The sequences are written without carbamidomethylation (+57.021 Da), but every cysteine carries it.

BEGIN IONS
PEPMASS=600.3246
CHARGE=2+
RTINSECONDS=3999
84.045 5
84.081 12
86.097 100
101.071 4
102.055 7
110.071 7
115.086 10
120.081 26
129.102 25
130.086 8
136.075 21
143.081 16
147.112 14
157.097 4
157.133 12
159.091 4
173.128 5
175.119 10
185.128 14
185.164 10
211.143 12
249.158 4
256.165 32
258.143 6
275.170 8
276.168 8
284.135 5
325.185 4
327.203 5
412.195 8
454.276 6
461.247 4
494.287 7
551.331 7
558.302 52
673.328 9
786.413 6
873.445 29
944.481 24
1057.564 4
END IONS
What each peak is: imm(L/I) at 86.10 | y4 at 558.30 | b3 at 256.17 | y7 at 873.45 | y1-H2O at 129.10 | y8 at 944.48 | b2 at 143.08 | y1 at 147.11 | int AL at 185.13 | int AL-CO at 157.13 | imm(K-NH3) at 84.08 | a2 at 115.09 | y5 at 673.33 | int PWQ at 412.20 | y1-NH3 at 130.09 | y2 at 275.17 | y6 at 786.41 | y2-NH3 at 258.14 | imm(Q-NH3) at 84.05 | b4 at 327.20 | y9 at 1057.56 | imm(Q) at 101.07 | imm(W) at 159.09 | y3 at 461.25
Candidate: AALASLDPWQK (0.99)
Mods: none | Mass error: +0.0 ppm | Explained intensity: 74% | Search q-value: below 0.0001 | Observed mass: 1198.635 Da | Residues the ladder does not order: none

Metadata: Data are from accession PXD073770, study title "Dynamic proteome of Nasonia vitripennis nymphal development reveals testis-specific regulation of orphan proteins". Biological source: Nasonia vitripennis. Digested with trypsin. Instrument for these spectra: Q Exactive HF.